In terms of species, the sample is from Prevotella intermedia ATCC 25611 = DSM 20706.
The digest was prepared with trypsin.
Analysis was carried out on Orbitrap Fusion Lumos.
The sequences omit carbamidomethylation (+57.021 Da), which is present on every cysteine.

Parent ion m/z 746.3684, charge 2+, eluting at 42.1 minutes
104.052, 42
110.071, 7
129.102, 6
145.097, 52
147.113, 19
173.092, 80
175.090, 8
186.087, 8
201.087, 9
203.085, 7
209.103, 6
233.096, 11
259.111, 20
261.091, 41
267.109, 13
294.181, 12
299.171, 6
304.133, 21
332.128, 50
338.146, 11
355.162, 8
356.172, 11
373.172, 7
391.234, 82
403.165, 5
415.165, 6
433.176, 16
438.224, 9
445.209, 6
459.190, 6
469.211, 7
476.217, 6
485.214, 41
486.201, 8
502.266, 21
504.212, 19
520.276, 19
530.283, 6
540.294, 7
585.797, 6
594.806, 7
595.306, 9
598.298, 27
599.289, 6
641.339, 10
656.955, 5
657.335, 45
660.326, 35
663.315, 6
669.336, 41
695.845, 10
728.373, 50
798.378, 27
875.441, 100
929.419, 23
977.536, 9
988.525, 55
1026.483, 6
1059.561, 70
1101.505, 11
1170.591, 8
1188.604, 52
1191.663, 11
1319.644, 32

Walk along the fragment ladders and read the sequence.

The precursor ion (m/z 746.3684, charge 2+) has a neutral mass of 1490.722 Da.

From the C-terminus, the y series, with water plus one proton (19.018) as its origin:
y1 147.113: +128.095 = K
y2 294.181: +147.068 = F
y3 391.234: +97.053 = P
y4 520.276: +129.042 = E
y5 657.335: +137.059 = H
y6 728.373: +71.038 = A
y7 875.441: +147.068 = F
y8 988.525: +113.084 = L/I
y9 1059.561: +71.036 = A
y10 1188.604: +129.043 = E
y11 1319.644: +131.040 = M
From the last y ion up to MH+: 172.09 = perhaps A + T (order unknown)

We read the b series from the N-terminus, starting from a proton (1.007):
b2 173.092: +172.085 = perhaps A + T (order unknown)
b3 304.133: +131.041 = M
b4 433.176: +129.043 = E
b5 504.212: +71.036 = A
b 1101.505: +597.293 = a gap (residues unknown)
From the last b ion to the whole peptide (MH+, less water): 372.21 = a gap (residues unknown)

Putting the steps together: {172.085}MEALFAHEPFK. This is not a full sequence. L = Leu or Ile.

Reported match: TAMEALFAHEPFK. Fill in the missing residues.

172.085: TA, 172.085 by calculation
Whole peptide: calculated 1490.723 Da, measured 1490.722.

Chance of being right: 0.99
Peak assignments:
m/z 147.113: y1
m/z 294.181: y2
m/z 391.234: y3
m/z 520.276: y4
m/z 657.335: y5
m/z 728.373: y6
m/z 875.441: y7
m/z 438.224: y7^2
m/z 988.525: y8
m/z 1059.561: y9
m/z 530.283: y9^2
m/z 1188.604: y10
m/z 594.806: y10^2
m/z 1319.644: y11
m/z 660.326: y11^2
m/z 695.845: y12^2
m/z 173.092: b2
m/z 304.133: b3
m/z 433.176: b4
m/z 504.212: b5
m/z 1101.505: b10
m/z 129.102: y1-H2O
m/z 502.266: y4-H2O
m/z 1170.591: y10-H2O
m/z 585.797: y10-H2O^2
m/z 415.165: b4-H2O
m/z 486.201: b5-H2O
m/z 599.289: b6-H2O
m/z 145.097: a2
m/z 476.217: a5
m/z 175.090: int. AM-CO
m/z 201.087: int. EA
m/z 203.085: int. AM
m/z 209.103: int. AH
m/z 233.096: int. ME-CO
m/z 261.091: int. ME
m/z 267.109: int. HE
m/z 332.128: int. AME
m/z 338.146: int. AHE
m/z 356.172: int. FAH
m/z 403.165: int. AMEA
m/z 445.209: int. MEAL
m/z 485.214: int. FAHE
m/z 104.052: imm. M
m/z 110.071: imm. H
m/z 595.306: y10^2 isotope